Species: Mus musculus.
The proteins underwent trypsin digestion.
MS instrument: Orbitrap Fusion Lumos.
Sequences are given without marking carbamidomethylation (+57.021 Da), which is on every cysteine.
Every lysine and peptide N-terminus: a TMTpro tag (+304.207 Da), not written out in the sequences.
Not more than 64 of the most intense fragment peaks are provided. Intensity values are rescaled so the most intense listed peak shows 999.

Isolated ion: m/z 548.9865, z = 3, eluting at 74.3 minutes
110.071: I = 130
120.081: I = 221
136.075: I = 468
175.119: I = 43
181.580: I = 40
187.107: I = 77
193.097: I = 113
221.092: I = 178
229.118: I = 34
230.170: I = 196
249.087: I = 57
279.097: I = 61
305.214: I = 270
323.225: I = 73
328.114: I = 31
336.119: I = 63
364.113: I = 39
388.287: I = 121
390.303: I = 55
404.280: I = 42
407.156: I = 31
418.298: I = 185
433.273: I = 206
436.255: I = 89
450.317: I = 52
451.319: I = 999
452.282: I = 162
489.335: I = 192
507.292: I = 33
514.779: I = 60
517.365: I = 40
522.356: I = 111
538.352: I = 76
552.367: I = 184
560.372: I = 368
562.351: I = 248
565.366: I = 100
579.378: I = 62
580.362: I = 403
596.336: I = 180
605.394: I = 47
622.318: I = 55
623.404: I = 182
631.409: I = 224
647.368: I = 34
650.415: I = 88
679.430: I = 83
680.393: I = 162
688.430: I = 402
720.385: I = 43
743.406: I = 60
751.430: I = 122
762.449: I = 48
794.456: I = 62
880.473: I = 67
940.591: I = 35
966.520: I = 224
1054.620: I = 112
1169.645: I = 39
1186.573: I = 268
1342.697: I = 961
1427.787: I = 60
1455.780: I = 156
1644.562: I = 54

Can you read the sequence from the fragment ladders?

The 3+ precursor ion, m/z 548.9865, has neutral mass 1643.938 Da.

Here is the y series, read from the C-terminus and starting from water plus a proton (19.018):
y1 451.319: +432.301 = K(+304.21)
y2 580.362: +129.043 = E
y3 679.430: +99.068 = V
y4 794.456: +115.026 = D
Last y ion to MH+: 850.49 = unidentified residues

b ladder, starting at 1.007 for a proton, read from the N-terminus:
b1 418.298: +417.291 = L/I with the terminal +304.21
b2 489.335: +71.037 = A
b3 560.372: +71.037 = A
b4 631.409: +71.037 = A
b5 688.430: +57.021 = G
b7 966.520: +278.090 = a gap that fits D + Y, or F + M, or M + M(+15.99) (order open)
What is left from the last b ion to MH+ less water: 660.41 = unidentified residues

The complement of y 794.456 lies 163.07 from b 688.430: Y

The peptide that matches is LAAAGYDVEK, with a calculated mass of 1643.938 Da. These steps cannot tell L from I.

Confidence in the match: confident
Fragment annotation: 451.319 (y1), 580.362 (y2), 679.430 (y3), 794.456 (y4), 418.298 (b1), 489.335 (b2), 560.372 (b3), 631.409 (b4), 688.430 (b5), 966.520 (b7), 562.351 (y2-H2O), 390.303 (a1), 193.097 (GY-CO internal), 221.092 (GY internal), 229.118 (VE internal), 279.097 (YD internal), 336.119 (GYD internal), 407.156 (AGYD internal), 136.075 (immonium Y), 305.214 (intact tag)